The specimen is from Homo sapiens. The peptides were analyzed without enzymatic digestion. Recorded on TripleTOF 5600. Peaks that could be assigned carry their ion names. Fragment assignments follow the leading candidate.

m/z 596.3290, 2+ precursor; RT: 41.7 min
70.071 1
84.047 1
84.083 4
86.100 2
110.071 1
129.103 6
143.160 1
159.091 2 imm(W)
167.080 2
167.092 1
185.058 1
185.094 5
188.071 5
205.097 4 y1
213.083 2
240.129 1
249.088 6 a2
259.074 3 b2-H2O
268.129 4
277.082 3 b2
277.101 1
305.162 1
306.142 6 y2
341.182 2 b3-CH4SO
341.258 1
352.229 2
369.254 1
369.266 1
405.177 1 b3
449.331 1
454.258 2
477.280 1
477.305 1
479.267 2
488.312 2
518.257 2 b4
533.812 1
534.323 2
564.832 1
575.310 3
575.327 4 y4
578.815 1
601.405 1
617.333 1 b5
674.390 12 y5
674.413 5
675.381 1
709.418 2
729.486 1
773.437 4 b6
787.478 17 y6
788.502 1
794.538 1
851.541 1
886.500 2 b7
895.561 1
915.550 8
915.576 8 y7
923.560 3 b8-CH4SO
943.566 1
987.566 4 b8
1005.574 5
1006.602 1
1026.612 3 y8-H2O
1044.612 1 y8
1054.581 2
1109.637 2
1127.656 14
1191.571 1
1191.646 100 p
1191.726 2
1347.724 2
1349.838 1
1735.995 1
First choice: M(+15.99)EKIVRITW
Confidence: near certain, 99%
Runners-up: none found
Formula: C54H90N14O14S; Species: Homo sapiens; Neutral mass: 1190.643 Da; Order not fixed by the main ion series: none